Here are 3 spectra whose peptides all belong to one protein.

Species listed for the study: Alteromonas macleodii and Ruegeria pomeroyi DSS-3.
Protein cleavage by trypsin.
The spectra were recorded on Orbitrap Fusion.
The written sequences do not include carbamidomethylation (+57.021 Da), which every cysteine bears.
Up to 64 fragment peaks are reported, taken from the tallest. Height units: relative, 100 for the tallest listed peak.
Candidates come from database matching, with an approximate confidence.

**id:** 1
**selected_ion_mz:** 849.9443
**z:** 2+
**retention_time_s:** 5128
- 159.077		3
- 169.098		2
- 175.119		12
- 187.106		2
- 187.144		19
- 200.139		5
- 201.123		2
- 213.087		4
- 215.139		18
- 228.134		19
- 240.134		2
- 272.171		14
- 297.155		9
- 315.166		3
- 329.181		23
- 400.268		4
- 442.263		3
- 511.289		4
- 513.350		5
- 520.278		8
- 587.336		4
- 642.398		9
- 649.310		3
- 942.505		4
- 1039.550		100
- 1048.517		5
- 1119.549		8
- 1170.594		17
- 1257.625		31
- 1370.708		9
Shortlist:
* TLNLSMPGQDELKPR, 99%
Matched peaks: 1039.550 is y9, 1257.625 is y11, 329.181 is b3, 228.134 is internal LN, 187.144 is a2, 215.139 is b2, 1170.594 is y10, 272.171 is y2, 175.119 is y1, 297.155 is internal NLS-18, 1370.708 is y12, 642.398 is y5, 520.278 is y9^2+, 513.350 is y4, 200.139 is internal LN-28, 511.289 is b5-18, 942.505 is y8, 400.268 is y3, 442.263 is b4, 315.166 is internal NLS, 201.123 is internal LS

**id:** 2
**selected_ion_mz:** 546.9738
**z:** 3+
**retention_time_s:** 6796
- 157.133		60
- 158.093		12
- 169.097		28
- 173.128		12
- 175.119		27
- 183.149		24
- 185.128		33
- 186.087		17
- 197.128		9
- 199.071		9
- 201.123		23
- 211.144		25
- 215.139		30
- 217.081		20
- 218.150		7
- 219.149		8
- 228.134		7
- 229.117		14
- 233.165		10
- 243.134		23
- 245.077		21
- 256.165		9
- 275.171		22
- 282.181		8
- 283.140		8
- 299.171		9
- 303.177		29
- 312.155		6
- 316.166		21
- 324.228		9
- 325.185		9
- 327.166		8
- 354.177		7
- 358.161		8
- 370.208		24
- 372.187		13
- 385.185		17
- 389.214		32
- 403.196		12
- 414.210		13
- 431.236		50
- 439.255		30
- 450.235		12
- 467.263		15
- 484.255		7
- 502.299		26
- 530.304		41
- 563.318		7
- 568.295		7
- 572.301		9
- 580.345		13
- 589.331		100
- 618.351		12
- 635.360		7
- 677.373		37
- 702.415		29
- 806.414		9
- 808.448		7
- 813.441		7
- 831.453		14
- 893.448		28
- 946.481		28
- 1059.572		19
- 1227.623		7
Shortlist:
* AIANPLLDEISLNGAK, 99%
Matched peaks: 589.331 is y6, 157.133 is a2, 185.128 is b2, 389.214 is y4, 439.255 is internal PLLD, 702.415 is y7, 946.481 is y9, 502.299 is y5, 211.144 is internal PL, 183.149 is internal PL-28, 370.208 is b4, 201.123 is y2-17, 275.171 is y3, 245.077 is internal DE, 217.081 is internal DE-28, 1059.572 is y10, 186.087 is internal AN, 467.263 is b5, 831.453 is y8, 229.117 is internal LD, 580.345 is b6, 372.187 is y4-17, 450.235 is b5-17, 158.093 is internal AN-28, 324.228 is internal PLL, 299.171 is internal IAN, 572.301 is y6-17, 325.185 is internal NPL, 256.165 is b3, 358.161 is internal LDE, 283.140 is internal ANP, 635.360 is y12^2+, 228.134 is internal LN, 563.318 is b6-17, 568.295 is internal PLLDE, 218.150 is y2, 813.441 is y8-18
Probably mixed in: IEPAFSVSEFVQGAR, 3+, precursor 546.28. Ions: 175.119 is y1, 243.134 is b2, 303.177 is y3, 431.236 is y4, 530.304 is y5, 677.373 is y6, 806.414 is y7, 893.448 is y8

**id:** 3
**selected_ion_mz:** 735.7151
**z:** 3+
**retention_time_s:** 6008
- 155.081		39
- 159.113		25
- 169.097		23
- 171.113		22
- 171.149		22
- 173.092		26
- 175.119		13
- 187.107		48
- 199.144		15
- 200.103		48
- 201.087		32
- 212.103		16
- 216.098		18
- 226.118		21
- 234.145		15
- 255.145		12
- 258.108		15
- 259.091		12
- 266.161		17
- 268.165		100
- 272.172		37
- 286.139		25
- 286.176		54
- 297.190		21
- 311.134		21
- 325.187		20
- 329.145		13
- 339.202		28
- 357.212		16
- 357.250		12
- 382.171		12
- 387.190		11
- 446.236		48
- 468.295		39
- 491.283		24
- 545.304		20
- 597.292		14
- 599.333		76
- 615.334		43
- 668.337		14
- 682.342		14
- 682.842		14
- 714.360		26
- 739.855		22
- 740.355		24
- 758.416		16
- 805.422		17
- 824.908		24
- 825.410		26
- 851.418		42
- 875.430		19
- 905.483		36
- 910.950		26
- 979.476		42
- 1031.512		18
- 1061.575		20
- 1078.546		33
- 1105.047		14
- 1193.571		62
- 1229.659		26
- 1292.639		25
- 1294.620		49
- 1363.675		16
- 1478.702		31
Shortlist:
* VSVVATGIDAVDVQHDMPVPR, 99%
Matched peaks: 268.165 is b3-18, 599.333 is y5, 1193.571 is y10, 286.176 is b3, 187.107 is b2, 979.476 is y8, 851.418 is y7, 155.081 is internal AT-18, 468.295 is y4, 272.172 is y2, 1078.546 is y9, 1478.702 is y13, 825.410 is y15^2+ M+1, 714.360 is y6, 173.092 is internal AT, 910.950 is y17^2+, 286.139 is internal GID, 159.113 is a2, 1292.639 is y11, 740.355 is y13^2+ M+1, 824.908 is y15^2+, 169.097 is b2-18, 171.149 is internal VV-28, 739.855 is y13^2+, 171.113 is internal VA, 875.430 is y16^2+, 357.212 is internal SVVA, 1363.675 is y12, 199.144 is internal VV, 682.342 is y12^2+, 682.842 is y12^2+ M+1, 597.292 is y10^2+, 175.119 is y1, 255.145 is y2-17, 387.190 is internal TGID
Probably mixed in: AGIPAGVFNVVPSSR, 2+, precursor 735.91. Ions: 339.202 is b4, 446.236 is y4, 545.304 is y5, 758.416 is y7, 905.483 is y8, 1061.575 is y10, 1229.659 is y12

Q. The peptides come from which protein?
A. Cell division protein FtsZ (ftsZ, Q5LU54, Ruegeria pomeroyi).

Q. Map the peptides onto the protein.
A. TLNLSMPGQDELKPR (2-16), AIANPLLDEISLNGAK (247-262), VSVVATGIDAVDVQHDMPVPR (312-332).

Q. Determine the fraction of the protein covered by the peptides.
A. The protein has 542 residues and they cover 52 of them (10%).